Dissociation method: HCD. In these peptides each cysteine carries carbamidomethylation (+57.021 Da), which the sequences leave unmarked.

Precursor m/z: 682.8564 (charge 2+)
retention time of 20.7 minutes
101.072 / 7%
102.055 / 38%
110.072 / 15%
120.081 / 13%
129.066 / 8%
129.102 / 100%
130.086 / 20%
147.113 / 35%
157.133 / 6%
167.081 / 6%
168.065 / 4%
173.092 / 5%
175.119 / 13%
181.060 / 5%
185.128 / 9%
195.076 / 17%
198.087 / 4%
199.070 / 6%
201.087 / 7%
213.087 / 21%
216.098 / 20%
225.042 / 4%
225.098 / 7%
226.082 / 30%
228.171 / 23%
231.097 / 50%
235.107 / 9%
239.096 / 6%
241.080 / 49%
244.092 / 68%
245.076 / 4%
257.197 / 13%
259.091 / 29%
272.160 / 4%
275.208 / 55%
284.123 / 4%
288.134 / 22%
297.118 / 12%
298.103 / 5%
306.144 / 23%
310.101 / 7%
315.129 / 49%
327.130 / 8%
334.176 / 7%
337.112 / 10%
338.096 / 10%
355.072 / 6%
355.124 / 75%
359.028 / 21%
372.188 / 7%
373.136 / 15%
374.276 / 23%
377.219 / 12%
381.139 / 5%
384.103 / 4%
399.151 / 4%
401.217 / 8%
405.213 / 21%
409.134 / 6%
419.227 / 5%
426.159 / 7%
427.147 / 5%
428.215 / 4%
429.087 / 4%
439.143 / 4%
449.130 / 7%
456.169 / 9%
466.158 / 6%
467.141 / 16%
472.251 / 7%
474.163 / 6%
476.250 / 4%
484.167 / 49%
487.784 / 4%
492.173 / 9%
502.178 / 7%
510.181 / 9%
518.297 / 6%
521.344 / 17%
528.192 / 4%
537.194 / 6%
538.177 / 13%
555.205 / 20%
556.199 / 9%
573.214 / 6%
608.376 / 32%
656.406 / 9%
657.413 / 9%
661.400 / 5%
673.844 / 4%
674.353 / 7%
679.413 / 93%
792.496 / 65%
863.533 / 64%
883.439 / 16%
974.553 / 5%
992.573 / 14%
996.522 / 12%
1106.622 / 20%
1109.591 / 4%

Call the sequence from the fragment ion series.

The precursor m/z of 682.8564 at charge 2+ translates to a neutral mass of 1363.698 Da.

Beginning at water plus a proton (19.018), read the y ions from the C-terminus:
y1 147.113: +128.095 = K
y2 275.208: +128.095 = K
y3 374.276: +99.068 = V
y4 521.344: +147.068 = F
y5 608.376: +87.032 = S
y6 679.413: +71.037 = A
y7 792.496: +113.083 = L/I
y8 863.533: +71.037 = A
y9 992.573: +129.040 = E
y10 1106.622: +114.049 = N
The gap from the last y ion to the whole peptide (MH+) is 258.08, which corresponds to a gap consistent with E + E

b series, read from the N-terminus, beginning at a proton (1.007):
b2 259.091: +258.084 = a gap consistent with E + E
b3 373.136: +114.045 = N
b4 502.178: +129.042 = E
b5 573.214: +71.036 = A

Sequence with mass gaps: <258.084>NEALASFVKK. L stands for leucine or isoleucine, which have the same mass.

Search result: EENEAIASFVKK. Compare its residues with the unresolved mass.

258.084 Da is EE, whose residues add up to 258.085.
Whole peptide: calculated 1363.698 Da, measured 1363.698.

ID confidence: 0.99
Peaks accounted for: 102.055 = a1, 120.081 = immonium F, 129.102 = y1-H2O, 130.086 = y1-NH3, 147.113 = y1, 157.133 = int AI-CO, 173.092 = int EA-CO, 185.128 = int AI, 201.087 = int EA, 216.098 = int EN-CO, 226.082 = int EN-H2O, 228.171 = int VK, 231.097 = a2, 235.107 = int SF, 241.080 = b2-H2O, 244.092 = int EN, 257.197 = y2-H2O, 259.091 = b2, 272.160 = int IAS, 275.208 = y2, 288.134 = int ASF-H2O, 297.118 = int NEA-H2O, 306.144 = int ASF, 315.129 = int NEA, 334.176 = int SFV, 355.124 = b3-H2O, 373.136 = b3, 374.276 = y3, 405.213 = int ASFV, 419.227 = int IASF, 428.215 = int NEAI, 484.167 = b4-H2O, 487.784 = y9-H2O++, 502.178 = b4, 521.344 = y4, 555.205 = b5-H2O, 573.214 = b5, 608.376 = y5, 661.400 = y6-H2O, 673.844 = parent-H2O++, 679.413 = y6, 792.496 = y7, 863.533 = y8, 992.573 = y9, 1106.622 = y10